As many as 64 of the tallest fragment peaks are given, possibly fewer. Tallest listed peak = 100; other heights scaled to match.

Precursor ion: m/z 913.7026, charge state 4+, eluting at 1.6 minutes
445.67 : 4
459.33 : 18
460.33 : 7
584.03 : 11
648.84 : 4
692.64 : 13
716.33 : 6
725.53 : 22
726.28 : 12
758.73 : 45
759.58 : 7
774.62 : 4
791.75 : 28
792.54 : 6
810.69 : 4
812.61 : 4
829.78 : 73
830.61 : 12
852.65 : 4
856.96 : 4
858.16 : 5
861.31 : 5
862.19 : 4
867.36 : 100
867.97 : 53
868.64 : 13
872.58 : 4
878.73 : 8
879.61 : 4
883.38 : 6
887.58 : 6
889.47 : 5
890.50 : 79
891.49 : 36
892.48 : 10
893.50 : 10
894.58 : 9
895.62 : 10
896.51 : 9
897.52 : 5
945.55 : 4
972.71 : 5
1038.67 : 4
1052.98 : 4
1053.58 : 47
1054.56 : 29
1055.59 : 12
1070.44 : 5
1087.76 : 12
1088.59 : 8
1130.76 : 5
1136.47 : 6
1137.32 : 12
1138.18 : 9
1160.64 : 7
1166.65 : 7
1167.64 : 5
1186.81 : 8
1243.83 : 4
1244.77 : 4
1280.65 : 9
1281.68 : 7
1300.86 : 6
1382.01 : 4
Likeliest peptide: RGQDDAIM(+15.99)EQHHIAPIDMVVVNLYPFAETVAR (moderate, 80%); else RGQDDAIMEQHHIAPIDM(+15.99)VVVNLYPFAETVAR (very weak, 10%)
The fragments leave the site open.
Labelled peaks (best match):
| m/z | ion |
|---|---|
| 890.50 | y8 |
| 1053.58 | y9 |
| 1166.65 | y10 |
| 584.03 | y10++ |
| 1280.65 | y11 |
| 1160.64 | b10 |
| 774.62 | b13++ |
| 972.71 | b17++ |
| 692.64 | b18+++ |
| 1087.76 | b19++ |
| 725.53 | b19+++ |
| 1137.32 | b20++ |
| 758.73 | b20+++ |
| 1186.81 | b21++ |
| 791.75 | b21+++ |
| 1243.83 | b22++ |
| 829.78 | b22+++ |
| 867.36 | b23+++ |
| 872.58 | y8-H2O |
| 891.49 | y8 M+1 |
| 1054.56 | y9 M+1 |
| 1167.64 | y10 M+1 |
| 1281.68 | y11 M+1 |

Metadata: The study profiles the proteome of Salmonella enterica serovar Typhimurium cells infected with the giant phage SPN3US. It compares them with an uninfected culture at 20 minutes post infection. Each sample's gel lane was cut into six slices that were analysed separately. Cleaved with trypsin. Mass spectrometer: LTQ Orbitrap Velos. Low-resolution MS/MS; allow 0.5 m/z on fragment masses.